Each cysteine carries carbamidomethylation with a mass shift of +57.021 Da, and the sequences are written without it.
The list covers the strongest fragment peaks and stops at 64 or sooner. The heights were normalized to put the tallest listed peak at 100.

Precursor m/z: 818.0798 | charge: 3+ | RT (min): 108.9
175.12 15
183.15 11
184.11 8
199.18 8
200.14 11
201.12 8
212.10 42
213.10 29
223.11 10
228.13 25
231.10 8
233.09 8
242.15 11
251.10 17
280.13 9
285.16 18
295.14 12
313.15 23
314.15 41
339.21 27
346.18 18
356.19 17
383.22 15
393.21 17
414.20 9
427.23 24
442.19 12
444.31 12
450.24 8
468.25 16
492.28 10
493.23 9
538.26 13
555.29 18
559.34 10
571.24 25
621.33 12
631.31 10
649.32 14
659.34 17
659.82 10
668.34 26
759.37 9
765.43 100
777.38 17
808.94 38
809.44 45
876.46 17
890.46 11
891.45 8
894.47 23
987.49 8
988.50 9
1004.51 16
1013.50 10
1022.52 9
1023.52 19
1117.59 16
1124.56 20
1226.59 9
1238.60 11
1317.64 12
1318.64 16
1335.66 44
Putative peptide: YSLEGVQINLPNTEEPLQITGH
Probability: 99%
Modifications: none | Formula: C108H170N28O37 | Calculated monoisotopic mass: 2451.2282 Da | Precursor mass error: -4.3 ppm | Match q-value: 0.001 | Specificity: one end was not made by the enzyme | Residues whose order the peaks leave open: Y1-S2, L3-E4, G5-V6, P16-L17, G21-H22
Annotated peaks: PN-CO internal = 184.11; VQ-CO internal = 200.14; SL internal = 201.12; PN internal = 212.10; y2 = 213.10; a2 = 223.11; VQ internal = 228.13; TE internal = 231.10; b2-H2O = 233.09; QI internal = 242.15; b2 = 251.10; GVQ internal = 285.16; PNT-H2O internal = 295.14; PNT internal = 313.15; y3 = 314.15; b3-H2O = 346.18; QIN internal = 356.19; y7²⁺ = 383.22; EGVQ internal = 414.20; y4 = 427.23; PNTE internal = 442.19; EPLQ internal = 468.25; b4 = 493.23; y5-NH3 = 538.26; y5 = 555.29; PNTEE internal = 571.24; a6 = 621.33; b6-H2O = 631.31; b6 = 649.32; y12-NH3²⁺ = 659.82; y12²⁺ = 668.34; b7-H2O = 759.37; y7 = 765.43; b7 = 777.38; y8-H2O = 876.46; b8 = 890.46; y8 = 894.47; b9-NH3 = 987.49; b9 = 1004.51; y9 = 1023.52; b10 = 1117.59; y10 = 1124.56; y11 = 1238.60; y12-H2O = 1317.64; y12-NH3 = 1318.64; y12 = 1335.66

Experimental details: This sample is of Bombyx mori origin. Sample conditions: material: whole animal; time: egg, freshly laid (white); stage: egg. For digestion, trypsin was used. Instrument and fragmentation method: Orbitrap Exploris 480, HCD.